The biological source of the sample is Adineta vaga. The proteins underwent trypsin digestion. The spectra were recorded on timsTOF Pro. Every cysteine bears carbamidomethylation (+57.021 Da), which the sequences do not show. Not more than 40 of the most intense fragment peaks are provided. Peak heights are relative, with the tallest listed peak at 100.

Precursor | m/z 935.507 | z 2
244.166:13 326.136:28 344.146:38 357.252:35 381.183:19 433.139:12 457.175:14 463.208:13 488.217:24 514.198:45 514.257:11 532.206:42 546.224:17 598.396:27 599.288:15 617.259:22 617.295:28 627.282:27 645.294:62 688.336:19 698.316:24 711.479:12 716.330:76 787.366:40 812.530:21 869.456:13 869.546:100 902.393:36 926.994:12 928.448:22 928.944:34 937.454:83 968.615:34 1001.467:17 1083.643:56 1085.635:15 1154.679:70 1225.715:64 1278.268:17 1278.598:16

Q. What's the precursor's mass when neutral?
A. Taking the proton mass 1.00728 off the m/z and then multiplying by 2 gives 1868.999 Da.

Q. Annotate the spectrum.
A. 244.17 -> y2 +PK | 357.25 -> y3 +L | 598.40 -> y5 +QI | 711.48 -> y6 +L | 812.53 -> y7 +T | 869.55 -> y8 +G | 968.62 -> y9 +V | 1083.64 -> y10 +D | 1154.68 -> y11 +A | 1225.72 -> y12 +A | 344.15 -> b3 +EVD | 532.21 -> b5 +MG | 645.29 -> b6 +L | 716.33 -> b7 +A | 787.37 -> b8 +A | 902.39 -> b9 +D | 1001.47 -> b10 +V | 326.14 -> b3-H2O | 457.18 -> b4-H2O | 514.20 -> b5-H2O | 627.28 -> b6-H2O | 698.32 -> b7-H2O | 617.30 -> a6 | 688.34 -> a7 | 926.99 -> parent-NH3 2+

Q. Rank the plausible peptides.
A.
  EVDMGLAADVGTLQILPK	very high

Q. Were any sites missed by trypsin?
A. No missed cleavages.

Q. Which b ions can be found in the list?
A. b3, b5, b6, b7, b8, b9 and b10.